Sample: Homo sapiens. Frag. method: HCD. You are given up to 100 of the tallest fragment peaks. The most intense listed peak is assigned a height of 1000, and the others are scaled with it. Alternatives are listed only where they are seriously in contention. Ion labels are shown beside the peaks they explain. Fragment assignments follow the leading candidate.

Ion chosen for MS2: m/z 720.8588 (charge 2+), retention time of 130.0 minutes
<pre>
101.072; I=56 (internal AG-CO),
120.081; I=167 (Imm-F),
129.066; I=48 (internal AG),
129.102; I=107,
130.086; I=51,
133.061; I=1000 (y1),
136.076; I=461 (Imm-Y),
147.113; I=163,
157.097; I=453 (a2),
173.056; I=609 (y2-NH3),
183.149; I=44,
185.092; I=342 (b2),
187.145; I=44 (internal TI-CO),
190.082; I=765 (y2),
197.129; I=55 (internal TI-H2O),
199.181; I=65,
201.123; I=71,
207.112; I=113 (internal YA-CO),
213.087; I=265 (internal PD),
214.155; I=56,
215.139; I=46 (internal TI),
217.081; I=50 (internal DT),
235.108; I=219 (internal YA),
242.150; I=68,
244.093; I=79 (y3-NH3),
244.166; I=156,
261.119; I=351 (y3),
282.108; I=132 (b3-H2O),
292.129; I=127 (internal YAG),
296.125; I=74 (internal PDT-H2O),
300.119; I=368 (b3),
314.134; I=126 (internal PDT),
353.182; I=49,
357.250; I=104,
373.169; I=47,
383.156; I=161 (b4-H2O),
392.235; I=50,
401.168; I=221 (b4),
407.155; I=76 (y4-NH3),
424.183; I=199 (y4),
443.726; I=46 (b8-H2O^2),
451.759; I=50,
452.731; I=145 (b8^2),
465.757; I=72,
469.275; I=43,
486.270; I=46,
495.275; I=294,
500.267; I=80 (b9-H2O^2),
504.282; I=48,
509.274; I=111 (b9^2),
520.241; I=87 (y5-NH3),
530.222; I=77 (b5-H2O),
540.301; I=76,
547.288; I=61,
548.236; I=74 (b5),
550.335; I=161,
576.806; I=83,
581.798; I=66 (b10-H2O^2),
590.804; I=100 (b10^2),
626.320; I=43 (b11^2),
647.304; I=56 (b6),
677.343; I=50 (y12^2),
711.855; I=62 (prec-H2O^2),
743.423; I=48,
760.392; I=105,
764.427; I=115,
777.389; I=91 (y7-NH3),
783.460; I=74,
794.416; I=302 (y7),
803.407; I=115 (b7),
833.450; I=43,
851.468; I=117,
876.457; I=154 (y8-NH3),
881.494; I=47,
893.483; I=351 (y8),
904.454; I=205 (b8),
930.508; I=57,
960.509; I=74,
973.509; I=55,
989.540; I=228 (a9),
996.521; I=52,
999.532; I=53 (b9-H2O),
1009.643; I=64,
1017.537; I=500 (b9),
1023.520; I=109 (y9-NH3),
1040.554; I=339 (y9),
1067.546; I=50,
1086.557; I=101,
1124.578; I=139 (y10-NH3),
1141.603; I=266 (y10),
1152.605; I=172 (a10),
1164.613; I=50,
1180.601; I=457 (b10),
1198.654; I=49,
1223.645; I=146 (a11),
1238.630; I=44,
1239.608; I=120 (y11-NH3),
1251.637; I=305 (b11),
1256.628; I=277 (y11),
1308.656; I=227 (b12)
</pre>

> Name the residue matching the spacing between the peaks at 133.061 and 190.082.
A residue mass of 57.021, that of glycine (G), matches the observed gap of 57.021.

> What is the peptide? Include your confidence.
#1 SPDTFVRTIYAGN (prob. 0.99)